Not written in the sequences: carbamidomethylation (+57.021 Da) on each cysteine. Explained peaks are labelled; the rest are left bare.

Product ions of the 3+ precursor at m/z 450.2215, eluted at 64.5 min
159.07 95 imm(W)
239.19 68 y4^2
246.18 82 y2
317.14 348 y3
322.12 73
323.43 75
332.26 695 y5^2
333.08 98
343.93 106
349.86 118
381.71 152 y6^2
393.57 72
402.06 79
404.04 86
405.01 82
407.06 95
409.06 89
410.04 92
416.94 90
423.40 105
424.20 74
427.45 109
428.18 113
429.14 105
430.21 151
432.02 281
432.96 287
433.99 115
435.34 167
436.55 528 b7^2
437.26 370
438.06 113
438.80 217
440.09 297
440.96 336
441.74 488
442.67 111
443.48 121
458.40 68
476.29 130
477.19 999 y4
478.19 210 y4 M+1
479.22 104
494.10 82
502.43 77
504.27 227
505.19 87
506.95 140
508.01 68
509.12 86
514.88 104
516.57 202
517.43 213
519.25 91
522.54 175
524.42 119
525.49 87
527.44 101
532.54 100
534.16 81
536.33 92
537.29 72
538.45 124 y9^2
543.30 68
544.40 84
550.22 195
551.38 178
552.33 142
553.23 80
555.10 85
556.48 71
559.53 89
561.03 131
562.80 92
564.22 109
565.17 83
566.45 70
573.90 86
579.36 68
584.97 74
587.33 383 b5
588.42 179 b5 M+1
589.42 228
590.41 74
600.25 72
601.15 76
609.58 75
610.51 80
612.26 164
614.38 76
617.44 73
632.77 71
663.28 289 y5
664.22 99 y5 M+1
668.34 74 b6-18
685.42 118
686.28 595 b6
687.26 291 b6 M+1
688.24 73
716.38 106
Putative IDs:
1. CLIAEVWCAAR | very high
PTMs: only the fixed ones; Formula: C58H93N17O16S2; Theoretical neutral mass: 1347.6428 Da; Precursor mass error: -0.1 ppm; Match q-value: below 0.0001; Protein match: V-type proton ATPase subunit a (Tcirg1, Q91W06); Organism: Mus musculus; Measured neutral mass: 1347.643 Da; Residues the ladder does not order: C1-L2, I3-E5, A10-R11

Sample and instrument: Origin (species): Mus musculus. Cleaved with trypsin. Measured on Orbitrap Fusion ETD. Low-resolution MS/MS; allow 0.5 m/z on fragment masses.